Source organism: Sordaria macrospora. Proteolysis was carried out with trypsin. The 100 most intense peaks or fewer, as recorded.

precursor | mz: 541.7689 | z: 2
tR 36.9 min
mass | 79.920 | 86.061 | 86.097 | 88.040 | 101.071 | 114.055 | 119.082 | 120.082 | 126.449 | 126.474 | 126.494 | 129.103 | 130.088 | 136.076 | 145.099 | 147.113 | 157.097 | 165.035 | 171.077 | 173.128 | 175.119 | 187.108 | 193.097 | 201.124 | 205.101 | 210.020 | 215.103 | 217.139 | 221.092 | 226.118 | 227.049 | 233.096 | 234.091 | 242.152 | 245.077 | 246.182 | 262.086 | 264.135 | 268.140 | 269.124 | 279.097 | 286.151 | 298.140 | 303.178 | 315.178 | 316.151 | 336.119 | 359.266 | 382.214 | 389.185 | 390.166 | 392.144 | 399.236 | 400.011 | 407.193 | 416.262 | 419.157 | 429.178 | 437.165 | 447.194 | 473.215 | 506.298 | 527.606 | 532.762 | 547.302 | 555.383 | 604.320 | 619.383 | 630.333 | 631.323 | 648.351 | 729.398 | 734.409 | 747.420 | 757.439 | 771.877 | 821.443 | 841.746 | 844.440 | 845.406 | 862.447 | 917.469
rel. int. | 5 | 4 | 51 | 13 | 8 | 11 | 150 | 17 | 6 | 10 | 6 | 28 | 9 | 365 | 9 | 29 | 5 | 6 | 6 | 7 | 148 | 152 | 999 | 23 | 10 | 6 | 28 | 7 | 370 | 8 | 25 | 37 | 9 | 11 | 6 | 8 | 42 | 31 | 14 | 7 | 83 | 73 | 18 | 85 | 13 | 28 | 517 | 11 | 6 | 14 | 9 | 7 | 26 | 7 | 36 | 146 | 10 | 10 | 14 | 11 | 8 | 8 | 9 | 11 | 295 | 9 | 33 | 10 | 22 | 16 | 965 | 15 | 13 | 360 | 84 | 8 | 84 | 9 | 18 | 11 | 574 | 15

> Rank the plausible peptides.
{"GYDVTMIQR": "99%"}

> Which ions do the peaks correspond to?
{"86.097": "Imm-L/I", "88.040": "Imm-D", "101.071": "Imm-Q", "136.076": "Imm-Y", "173.128": "int(VT-28)", "175.119": "y1", "187.108": "int(DV-28)", "193.097": "a2", "201.124": "int(VT)", "205.101": "int(TM-28)", "215.103": "int(DV)", "221.092": "b2", "233.096": "int(TM)", "242.152": "int(IQ)", "279.097": "int(YD)", "286.151": "y2-17", "298.140": "int(DVT-18)", "303.178": "y2", "316.151": "int(DVT)", "336.119": "b3", "399.236": "y3-17", "416.262": "y3", "447.194": "int(DVTM)", "532.762": "prec-18^2+", "547.302": "y4", "631.323": "y5-17", "648.351": "y5", "747.420": "y6", "844.440": "y7-18", "862.447": "y7"}

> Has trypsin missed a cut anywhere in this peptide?
Zero.

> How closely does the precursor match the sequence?
The m/z calculates to 541.7686, so the error is +0.6 ppm.